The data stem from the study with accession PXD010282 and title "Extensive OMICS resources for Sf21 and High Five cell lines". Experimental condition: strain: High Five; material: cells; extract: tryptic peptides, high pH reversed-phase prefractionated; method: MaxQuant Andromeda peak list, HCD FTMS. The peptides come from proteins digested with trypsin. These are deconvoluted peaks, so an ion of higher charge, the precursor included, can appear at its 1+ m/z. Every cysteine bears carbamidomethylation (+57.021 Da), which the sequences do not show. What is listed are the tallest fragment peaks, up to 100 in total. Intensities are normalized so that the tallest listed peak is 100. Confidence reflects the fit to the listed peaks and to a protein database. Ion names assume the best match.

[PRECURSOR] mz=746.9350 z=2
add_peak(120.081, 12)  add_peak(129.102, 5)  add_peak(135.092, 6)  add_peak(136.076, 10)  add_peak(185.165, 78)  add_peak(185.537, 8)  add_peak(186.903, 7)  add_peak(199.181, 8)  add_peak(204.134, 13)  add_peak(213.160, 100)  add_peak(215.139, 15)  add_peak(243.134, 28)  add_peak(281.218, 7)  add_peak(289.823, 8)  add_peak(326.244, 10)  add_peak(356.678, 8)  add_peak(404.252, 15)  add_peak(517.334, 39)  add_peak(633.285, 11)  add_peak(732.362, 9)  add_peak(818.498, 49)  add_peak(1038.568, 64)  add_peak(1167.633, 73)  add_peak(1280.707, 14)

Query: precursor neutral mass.
First m/z − 1.00728, then × 2: 1491.855 Da.

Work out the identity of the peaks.
204.134: y2 +GK, 404.252: y4 +TV, 517.334: y5 +L, 818.498: y8 +TSI, 1167.633: y11 +EGY, 1280.707: y12 +L, 213.160: b2 +VL, 326.244: b3 +L, 129.102: y1-H2O, 185.165: a2, 215.139: int(LT), 243.134: int(LE), 136.076: Y immonium

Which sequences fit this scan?
VLLEGYTSILTVGK (confidence 0.99)

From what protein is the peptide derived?
diphthine methyl ester synthase (LOC118275691, A0A9R0DQ99, Spodoptera frugiperda), residues 29 to 42; number of other genes with the same peptide: 2.

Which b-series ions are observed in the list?
b2 and b3.